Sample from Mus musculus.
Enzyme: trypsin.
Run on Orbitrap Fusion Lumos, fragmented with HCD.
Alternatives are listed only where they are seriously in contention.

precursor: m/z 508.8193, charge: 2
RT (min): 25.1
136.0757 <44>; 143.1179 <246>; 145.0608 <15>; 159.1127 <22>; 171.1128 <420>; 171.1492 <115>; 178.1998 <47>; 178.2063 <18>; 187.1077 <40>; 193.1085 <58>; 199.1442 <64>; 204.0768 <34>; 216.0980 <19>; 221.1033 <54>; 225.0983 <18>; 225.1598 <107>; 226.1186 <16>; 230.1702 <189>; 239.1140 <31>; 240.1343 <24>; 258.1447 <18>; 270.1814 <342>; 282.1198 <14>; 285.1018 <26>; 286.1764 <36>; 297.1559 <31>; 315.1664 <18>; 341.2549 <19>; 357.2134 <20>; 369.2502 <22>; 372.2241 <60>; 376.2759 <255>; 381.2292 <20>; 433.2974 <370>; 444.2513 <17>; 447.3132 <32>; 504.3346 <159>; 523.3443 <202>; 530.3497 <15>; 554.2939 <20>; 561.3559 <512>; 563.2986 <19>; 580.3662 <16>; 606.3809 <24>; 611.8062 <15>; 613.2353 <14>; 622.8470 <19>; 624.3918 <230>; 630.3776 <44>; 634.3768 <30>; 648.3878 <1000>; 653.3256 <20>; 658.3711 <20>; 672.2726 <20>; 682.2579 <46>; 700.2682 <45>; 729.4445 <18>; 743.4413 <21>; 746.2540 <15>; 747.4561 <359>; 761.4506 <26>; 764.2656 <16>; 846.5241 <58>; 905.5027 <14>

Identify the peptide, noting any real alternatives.
AVVVSGAGK[TMT6plex]
ID confidence: 0.99

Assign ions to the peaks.
a2: 143.1179
int SG: 145.0608
int VS-CO: 159.1127
b2: 171.1128
int VV-CO: 171.1492
int VS: 187.1077
int VV: 199.1442
int SGA: 216.0980
cleaved tag: 230.1702
b3: 270.1814
int VVS: 286.1764
int VSGA: 315.1664
a4: 341.2549
b4: 369.2502
y1: 376.2759
y2: 433.2974
y3: 504.3346
y4: 561.3559
y5-H2O: 630.3776
y5: 648.3878
y6-H2O: 729.4445
y6: 747.4561
y7: 846.5241

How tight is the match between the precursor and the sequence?
Theory gives m/z 508.8187; the error is then +1.1 ppm.

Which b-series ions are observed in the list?
b2, b3 and b4.

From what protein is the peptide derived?
Delta(3,5)-Delta(2,4)-dienoyl-CoA isomerase, mitochondrial (Ech1, O35459), residues 103 to 111.